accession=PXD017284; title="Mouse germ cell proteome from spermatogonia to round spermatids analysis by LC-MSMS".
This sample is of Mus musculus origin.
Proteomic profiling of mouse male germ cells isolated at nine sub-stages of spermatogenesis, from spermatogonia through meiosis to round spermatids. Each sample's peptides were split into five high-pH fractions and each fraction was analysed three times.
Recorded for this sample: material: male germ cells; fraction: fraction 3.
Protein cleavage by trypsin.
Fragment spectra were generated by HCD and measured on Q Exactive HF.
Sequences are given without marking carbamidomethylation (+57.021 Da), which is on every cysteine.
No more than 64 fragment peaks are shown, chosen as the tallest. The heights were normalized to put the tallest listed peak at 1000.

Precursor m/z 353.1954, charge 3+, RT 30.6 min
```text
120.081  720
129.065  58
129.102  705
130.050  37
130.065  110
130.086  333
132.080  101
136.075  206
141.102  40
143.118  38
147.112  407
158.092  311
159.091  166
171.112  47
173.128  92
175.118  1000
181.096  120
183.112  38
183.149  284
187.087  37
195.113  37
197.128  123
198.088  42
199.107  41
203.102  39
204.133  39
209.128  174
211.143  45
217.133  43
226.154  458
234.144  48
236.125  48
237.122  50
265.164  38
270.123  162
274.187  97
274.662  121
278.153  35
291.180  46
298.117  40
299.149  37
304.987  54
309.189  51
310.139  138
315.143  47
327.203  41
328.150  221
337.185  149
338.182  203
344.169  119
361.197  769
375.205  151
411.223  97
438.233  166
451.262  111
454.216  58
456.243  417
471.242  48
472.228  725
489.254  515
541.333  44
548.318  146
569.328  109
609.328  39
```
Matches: {"KPTEIQWR": "very strong"}
Elemental formula: C48H76N14O13 | Calculated mass: 1056.5716 Da | Error: -6.8 ppm | Matched intensity: 52% | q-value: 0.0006 | Organism: Mus musculus | Observed mass: 1056.564 Da | Residues the ladder does not order: K1-P2
Fragment annotation:
175.118 → y1
361.197 → y2
472.228 → y3-NH3
489.254 → y3
226.154 → b2
456.243 → b4
158.092 → y1-NH3
328.150 → internal PTE
209.128 → b2-NH3
159.091 → imm(W)
438.233 → b4-H2O
310.139 → internal PTE-H2O
181.096 → internal PT-H2O
344.169 → y2-NH3
569.328 → b5
309.189 → b3-H2O
471.242 → y3-H2O
315.143 → internal QW
171.112 → internal PT-CO
541.333 → a5
327.203 → b3
199.107 → internal PT